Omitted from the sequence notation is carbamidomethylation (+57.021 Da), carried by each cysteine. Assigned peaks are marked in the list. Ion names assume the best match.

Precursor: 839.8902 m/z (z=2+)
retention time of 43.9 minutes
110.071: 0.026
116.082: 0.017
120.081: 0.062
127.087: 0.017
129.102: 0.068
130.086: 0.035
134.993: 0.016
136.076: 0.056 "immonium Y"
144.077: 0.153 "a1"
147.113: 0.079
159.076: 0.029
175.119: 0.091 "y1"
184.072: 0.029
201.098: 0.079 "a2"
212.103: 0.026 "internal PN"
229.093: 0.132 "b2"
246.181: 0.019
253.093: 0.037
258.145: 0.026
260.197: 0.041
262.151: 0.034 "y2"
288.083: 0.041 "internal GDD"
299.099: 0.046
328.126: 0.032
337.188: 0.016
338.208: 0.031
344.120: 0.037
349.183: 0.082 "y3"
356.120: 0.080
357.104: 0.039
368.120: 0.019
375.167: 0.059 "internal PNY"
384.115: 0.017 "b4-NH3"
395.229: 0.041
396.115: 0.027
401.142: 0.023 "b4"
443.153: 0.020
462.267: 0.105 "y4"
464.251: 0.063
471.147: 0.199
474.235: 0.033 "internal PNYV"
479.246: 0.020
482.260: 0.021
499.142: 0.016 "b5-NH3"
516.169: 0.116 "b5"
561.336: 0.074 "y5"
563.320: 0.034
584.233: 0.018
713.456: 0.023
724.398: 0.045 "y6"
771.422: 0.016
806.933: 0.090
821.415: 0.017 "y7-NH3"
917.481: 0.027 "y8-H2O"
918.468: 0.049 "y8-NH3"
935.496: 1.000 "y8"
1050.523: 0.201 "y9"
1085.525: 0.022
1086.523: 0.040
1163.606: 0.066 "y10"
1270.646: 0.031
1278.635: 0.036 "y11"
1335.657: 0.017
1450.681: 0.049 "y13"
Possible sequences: {"[Carbamyl]-QGGDDLDPNYVLSSR": "confident, 98%"}
Modified residues: carbamylation on the N-terminus; Molecular formula: C69H107N21O28; Monoisotopic mass: 1677.7594 Da; Intensity explained: 64%; Cleavages seen: 11 of 14; From protein: Creatine kinase B-type (CKB, P12277); Residues: 116-130; Organism: Homo sapiens

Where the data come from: Sample from Homo sapiens. Conditions of this sample: clinical group: histologically normal; time: adult; material: heart; extract: SDS-PAGE gel protein fractionation; method: gel fractionation, LTQ Orbitrap Velos; fraction: 11. The fragmentation method was HCD.